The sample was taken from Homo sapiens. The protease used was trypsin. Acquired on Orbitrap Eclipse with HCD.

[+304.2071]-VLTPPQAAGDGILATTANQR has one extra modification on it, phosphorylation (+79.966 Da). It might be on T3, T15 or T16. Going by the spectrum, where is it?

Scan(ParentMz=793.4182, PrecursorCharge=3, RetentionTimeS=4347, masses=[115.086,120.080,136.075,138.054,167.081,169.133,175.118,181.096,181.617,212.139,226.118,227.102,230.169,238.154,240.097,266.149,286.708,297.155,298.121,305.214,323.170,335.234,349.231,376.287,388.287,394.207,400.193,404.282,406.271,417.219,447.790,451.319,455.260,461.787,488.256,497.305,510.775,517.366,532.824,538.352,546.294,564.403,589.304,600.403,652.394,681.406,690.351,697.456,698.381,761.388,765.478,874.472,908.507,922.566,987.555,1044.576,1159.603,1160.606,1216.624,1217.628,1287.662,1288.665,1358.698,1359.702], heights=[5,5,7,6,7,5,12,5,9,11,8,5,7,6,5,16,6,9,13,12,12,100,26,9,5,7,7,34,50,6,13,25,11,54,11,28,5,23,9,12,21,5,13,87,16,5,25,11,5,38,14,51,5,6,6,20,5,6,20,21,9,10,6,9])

A modification at T3 accounts for y6 at 690.351, y7 at 761.388 and y8 at 874.472, whereas one at T15 does not. The observation of y6 at 690.351, y7 at 761.388 and y8 at 874.472 is consistent with T3 and inconsistent with T16. The site of modification is T3; the peptide is [+304.2071]-VLT[+79.9663]PPQAAGDGILATTANQR.

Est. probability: 99%
Interpreted peaks: 175.118 y1, 417.219 y3, 488.256 y4, 589.304 y5, 690.351 y6, 761.388 y7, 874.472 y8, 987.555 y9, 1044.576 y10, 1159.603 y11, 1216.624 y12, 1287.662 y13, 1358.698 y14, 404.282 b1, 517.366 b2, 698.381 b3, 400.193 y3-NH3, 600.403 b3-H3PO4, 697.456 b4-H3PO4, 922.566 b6-H3PO4, 376.287 a1, 297.155 internal PQA, 323.170 internal PPQ, 394.207 internal PPQA, 305.214 tag ion, 1160.606 y11 isotope, 1217.628 y12 isotope, 1288.665 y13 isotope, 1359.702 y14 isotope